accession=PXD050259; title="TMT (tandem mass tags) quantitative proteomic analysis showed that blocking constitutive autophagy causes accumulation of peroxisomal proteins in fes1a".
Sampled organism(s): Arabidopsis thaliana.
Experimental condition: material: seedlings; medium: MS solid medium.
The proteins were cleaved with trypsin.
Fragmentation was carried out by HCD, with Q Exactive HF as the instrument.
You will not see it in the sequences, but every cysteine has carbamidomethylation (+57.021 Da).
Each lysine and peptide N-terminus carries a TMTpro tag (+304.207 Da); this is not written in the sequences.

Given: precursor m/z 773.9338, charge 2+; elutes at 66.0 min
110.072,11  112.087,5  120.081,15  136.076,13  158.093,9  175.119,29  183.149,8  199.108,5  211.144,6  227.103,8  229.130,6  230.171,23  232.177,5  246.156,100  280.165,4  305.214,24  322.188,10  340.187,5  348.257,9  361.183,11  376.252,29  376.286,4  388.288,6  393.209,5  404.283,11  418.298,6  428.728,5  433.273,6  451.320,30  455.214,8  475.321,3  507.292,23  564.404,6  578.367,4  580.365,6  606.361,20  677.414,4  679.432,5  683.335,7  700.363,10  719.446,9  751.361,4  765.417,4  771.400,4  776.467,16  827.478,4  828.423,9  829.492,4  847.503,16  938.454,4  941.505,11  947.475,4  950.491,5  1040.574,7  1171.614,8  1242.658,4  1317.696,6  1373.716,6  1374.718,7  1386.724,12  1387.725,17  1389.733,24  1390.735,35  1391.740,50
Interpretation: AMVLGAPLEDAR (secure, 99%)
Modifications: only the fixed ones | Chemical formula: C61[13C]7H116N16[15N]2O20S | Theoretical neutral mass: 1545.8510 Da | Error: +1.4 ppm | Explained intensity: 52% | Backbone bonds with an ion: 9 of 11 | Protein match: SH3 domain-containing protein 2 (SH3P2, Q8VWF1) | Position in protein: 139-150 | Taxon: Arabidopsis thaliana | Order not shown by the fragments: P7-E9
Fragment assignments:
ion	m/z
y1	175.119
y2	246.156
y3	361.183
y6	700.363
y7	771.400
y8	828.423
y9	941.505
y10	1040.574
y11	1171.614
b1	376.252
b2	507.292
b3	606.361
b4	719.446
b5	776.467
b6	847.503
y1-NH3	158.093
y2-NH3	229.130
y6-NH3	683.335
b6-H2O	829.492
a1	348.257
a3	578.367
prec-NH3²⁺	765.417
int. PL-CO	183.149
int. PL	211.144
int. PLE	340.187
int. PLED	455.214
R-NH3 immonium	112.087
cleaved tag	305.214